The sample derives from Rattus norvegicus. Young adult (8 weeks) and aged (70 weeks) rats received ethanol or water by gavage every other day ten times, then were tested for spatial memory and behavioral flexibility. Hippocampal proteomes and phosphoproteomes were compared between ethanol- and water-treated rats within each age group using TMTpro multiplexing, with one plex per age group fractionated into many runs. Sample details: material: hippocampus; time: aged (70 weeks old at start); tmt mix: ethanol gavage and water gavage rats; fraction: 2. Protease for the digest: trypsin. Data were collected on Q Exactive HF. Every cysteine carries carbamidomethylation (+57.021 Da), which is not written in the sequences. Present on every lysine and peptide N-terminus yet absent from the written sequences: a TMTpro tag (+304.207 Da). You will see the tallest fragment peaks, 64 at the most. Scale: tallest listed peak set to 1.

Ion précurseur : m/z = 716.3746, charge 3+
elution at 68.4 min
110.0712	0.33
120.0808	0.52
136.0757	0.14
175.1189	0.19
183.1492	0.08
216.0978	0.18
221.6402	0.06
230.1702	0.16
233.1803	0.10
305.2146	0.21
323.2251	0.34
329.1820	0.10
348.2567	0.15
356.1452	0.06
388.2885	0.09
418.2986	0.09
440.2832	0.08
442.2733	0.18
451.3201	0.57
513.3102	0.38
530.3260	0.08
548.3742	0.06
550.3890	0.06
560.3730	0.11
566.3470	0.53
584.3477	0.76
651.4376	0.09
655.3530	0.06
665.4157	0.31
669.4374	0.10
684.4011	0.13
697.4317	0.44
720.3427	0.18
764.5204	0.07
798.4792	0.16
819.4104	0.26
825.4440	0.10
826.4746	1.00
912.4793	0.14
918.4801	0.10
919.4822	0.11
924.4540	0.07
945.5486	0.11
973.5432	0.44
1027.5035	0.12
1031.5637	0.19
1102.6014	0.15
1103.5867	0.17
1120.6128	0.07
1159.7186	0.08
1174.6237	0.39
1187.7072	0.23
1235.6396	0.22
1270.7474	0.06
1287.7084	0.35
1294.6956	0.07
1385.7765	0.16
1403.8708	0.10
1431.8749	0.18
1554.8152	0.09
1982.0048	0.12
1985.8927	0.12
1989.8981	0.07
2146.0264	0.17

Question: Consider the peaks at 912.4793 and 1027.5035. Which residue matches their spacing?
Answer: Here the gap is 115.0242, a match for aspartate (D) with its residue mass of 115.0269.

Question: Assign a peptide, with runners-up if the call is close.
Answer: HAALEFFDSCVDK, high, 99%

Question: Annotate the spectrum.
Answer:
* 110.0712 = immonium H
* 120.0808 = immonium F
* 221.6402 = b1++
* 305.2146 = whole tag
* 442.2733 = b1
* 451.3201 = y1
* 513.3102 = b2
* 566.3470 = y2
* 584.3477 = b3
* 665.4157 = y3
* 669.4374 = a4
* 697.4317 = b4
* 798.4792 = a5
* 825.4440 = y4
* 826.4746 = b5
* 912.4793 = y5
* 945.5486 = a6
* 973.5432 = b6
* 1027.5035 = y6
* 1102.6014 = b7-H2O
* 1120.6128 = b7
* 1235.6396 = b8

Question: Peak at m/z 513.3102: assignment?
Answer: That's b2 at m/z 513.3102, in other words the first 2 residues (HA), charge 1+.

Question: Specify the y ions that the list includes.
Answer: y1, y2, y3, y4, y5 and y6.

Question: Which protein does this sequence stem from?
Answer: DENN domain containing 4B (Dennd4b, F1LTT7), residues 654 to 666; it is shared, with other genes numbering 1.